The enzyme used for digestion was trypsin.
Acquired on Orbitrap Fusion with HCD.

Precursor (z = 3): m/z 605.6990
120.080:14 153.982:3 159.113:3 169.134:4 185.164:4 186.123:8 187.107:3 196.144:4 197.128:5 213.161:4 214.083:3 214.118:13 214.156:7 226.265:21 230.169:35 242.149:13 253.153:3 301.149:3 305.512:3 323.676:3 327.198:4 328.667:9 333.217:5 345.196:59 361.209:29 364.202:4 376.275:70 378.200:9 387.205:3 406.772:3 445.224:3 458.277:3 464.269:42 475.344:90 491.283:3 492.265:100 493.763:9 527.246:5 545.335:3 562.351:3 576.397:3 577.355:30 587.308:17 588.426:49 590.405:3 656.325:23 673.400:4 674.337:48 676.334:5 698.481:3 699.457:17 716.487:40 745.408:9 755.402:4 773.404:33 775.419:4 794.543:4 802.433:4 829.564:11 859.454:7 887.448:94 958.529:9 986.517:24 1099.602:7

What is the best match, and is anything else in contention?
1. (tmt)-MPESVNVLQIVK(tmt) [very high, 99%]

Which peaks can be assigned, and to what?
[(887.448, "b6"), (475.344, "y2"), (376.275, "y1"), (588.426, "y3"), (674.337, "b4"), (716.487, "y4"), (230.169, "tag ion"), (773.404, "b5"), (361.209, "b1"), (986.517, "b7"), (656.325, "b4-H2O"), (587.308, "b3"), (699.457, "y4-NH3"), (214.118, "int VN"), (242.149, "int LQ"), (829.564, "y5"), (745.408, "a5"), (186.123, "int VN-CO"), (1099.602, "b8"), (214.156, "int LQ-CO"), (859.454, "a6"), (333.217, "a1"), (527.246, "int PESVN"), (185.164, "int VL-CO"), (213.161, "int VL"), (755.402, "b5-H2O"), (187.107, "int SV"), (406.772, "y5-NH3++"), (159.113, "int SV-CO"), (301.149, "int SVN")]

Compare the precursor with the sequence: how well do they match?
Calculated m/z 605.6987 implies an error of +0.6 ppm.

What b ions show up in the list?
b1, b3, b4, b5, b6, b7 and b8.

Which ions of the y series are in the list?
y1, y2, y3, y4 and y5.

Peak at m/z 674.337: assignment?
The peak at m/z 674.337 is the ion b4, which here means the first 4 residues (MPES), charge 1+.